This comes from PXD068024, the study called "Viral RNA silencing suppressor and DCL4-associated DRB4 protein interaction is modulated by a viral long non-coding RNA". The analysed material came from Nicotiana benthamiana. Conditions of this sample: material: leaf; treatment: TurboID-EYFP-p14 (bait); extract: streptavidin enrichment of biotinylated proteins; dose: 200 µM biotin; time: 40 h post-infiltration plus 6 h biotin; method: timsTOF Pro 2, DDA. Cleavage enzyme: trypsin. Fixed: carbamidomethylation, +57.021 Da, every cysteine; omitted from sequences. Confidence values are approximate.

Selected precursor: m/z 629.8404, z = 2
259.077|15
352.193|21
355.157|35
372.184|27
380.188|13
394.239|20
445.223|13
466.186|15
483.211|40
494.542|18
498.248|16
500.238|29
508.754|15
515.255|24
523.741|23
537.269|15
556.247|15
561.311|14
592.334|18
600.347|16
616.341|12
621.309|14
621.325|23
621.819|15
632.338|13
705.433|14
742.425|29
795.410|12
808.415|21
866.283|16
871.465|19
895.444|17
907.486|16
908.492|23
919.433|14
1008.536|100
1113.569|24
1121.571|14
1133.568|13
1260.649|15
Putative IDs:
1. HITYLIEQNK - probable, 90%
Elemental formula: C57H91N15O17
Theoretical neutral mass: 1257.6717 Da
Precursor error: -4.4 ppm
Intensity explained: 31%
Cleavages seen: 4 of 9
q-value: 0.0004
Order taken from the database: L5-K10
Assigned peaks: y8 1008.536, y4-18 500.238, y3-17 372.184, b4 515.255, precursor-17^2 621.325, b3 352.193, y7 907.486, y9^2 561.311